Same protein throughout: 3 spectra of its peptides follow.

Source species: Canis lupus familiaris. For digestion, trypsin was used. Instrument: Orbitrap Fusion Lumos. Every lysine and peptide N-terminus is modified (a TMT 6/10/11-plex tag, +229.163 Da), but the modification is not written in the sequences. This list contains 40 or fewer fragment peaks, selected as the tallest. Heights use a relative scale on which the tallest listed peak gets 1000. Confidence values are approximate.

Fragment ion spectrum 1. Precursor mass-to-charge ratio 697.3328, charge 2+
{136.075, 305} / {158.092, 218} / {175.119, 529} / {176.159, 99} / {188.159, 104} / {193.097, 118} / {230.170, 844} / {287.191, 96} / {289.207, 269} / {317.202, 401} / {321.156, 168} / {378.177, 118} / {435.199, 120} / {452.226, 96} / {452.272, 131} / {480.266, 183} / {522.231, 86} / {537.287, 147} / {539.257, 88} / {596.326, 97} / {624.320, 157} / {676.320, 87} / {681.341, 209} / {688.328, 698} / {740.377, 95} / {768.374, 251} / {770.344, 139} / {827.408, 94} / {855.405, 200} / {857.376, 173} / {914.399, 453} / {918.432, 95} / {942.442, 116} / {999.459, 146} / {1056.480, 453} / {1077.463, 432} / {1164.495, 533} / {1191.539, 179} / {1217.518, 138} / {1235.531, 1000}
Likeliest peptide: SYGSGSSSGGYR
Confidence: near certain
Peak assignments:
- 136.08: immonium Y
- 158.09: y(1)-NH3
- 175.12: y(1)
- 230.17: intact tag
- 289.21: a(1)
- 317.20: b(1)
- 321.16: y(2)-NH3
- 378.18: y(3)-NH3
- 435.20: y(4)-NH3
- 452.23: y(4)
- 452.27: a(2)
- 480.27: b(2)
- 522.23: y(5)-NH3
- 537.29: b(3)
- 539.26: y(5)
- 596.33: a(4)
- 624.32: b(4)
- 681.34: b(5)
- 688.33: p-H2O++
- 740.38: a(6)
- 768.37: b(6)
- 770.34: y(8)
- 827.41: a(7)
- 855.41: b(7)
- 857.38: y(9)
- 914.40: y(10)
- 942.44: b(8)
- 999.46: b(9)
- 1056.48: b(10)
- 1077.46: y(11)

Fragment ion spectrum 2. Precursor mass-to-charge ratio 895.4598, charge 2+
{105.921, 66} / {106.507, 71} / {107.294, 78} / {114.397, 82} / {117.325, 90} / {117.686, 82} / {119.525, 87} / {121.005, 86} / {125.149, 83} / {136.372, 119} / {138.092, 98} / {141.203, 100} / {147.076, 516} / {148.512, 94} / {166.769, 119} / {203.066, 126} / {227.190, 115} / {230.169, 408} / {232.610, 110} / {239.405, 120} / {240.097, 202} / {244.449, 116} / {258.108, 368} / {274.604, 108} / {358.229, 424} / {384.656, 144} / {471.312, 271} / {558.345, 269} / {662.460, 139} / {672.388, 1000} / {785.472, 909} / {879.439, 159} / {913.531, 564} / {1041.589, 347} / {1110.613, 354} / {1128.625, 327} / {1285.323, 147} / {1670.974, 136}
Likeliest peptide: QISNLQQSISDAEQ
Confidence: near certain
Peak assignments:
- 147.08: y(1)
- 203.07: internal-SD
- 230.17: intact tag
- 258.11: y(2)-H2O
- 358.23: b(1)
- 471.31: b(2)
- 558.35: b(3)
- 672.39: b(4)
- 785.47: b(5)
- 913.53: b(6)
- 1041.59: b(7)
- 1110.61: b(8)-H2O
- 1128.63: b(8)

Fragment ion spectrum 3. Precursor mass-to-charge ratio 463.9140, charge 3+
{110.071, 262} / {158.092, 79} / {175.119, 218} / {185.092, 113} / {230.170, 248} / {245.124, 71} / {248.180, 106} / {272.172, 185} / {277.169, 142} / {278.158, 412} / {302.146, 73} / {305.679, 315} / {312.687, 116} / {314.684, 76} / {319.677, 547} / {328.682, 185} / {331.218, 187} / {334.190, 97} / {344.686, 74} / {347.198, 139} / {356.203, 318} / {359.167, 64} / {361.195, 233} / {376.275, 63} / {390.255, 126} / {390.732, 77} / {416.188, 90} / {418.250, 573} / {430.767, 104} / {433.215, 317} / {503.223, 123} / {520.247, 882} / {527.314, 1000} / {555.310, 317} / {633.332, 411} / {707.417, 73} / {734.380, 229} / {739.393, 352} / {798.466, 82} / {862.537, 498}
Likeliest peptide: TSHTTISGGGSR
Confidence: near certain
Peak assignments:
- 110.07: immonium H
- 158.09: y(1)-NH3
- 175.12: y(1)
- 230.17: intact tag
- 245.12: y(2)-NH3
- 278.16: b(3)++
- 302.15: y(3)-NH3
- 319.68: b(4)-H2O++
- 328.68: b(4)++
- 331.22: b(1)
- 359.17: y(4)-NH3
- 390.26: a(2)
- 416.19: y(5)-NH3
- 418.25: b(2)
- 433.22: y(5)
- 503.22: y(6)-NH3
- 520.25: y(6)
- 527.31: a(3)
- 555.31: b(3)
- 633.33: y(7)
- 734.38: y(8)
- 739.39: b(5)-H2O

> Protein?
Keratin, type II cytoskeletal 1 (KRT1, P04264, Homo sapiens).

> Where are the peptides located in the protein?
QISNLQQSISDAEQ (418-431), TSHTTISGGGSR (507-518), SYGSGSSSGGYR (577-588).

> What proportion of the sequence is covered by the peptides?
In residues: 38 of 644, or 6%.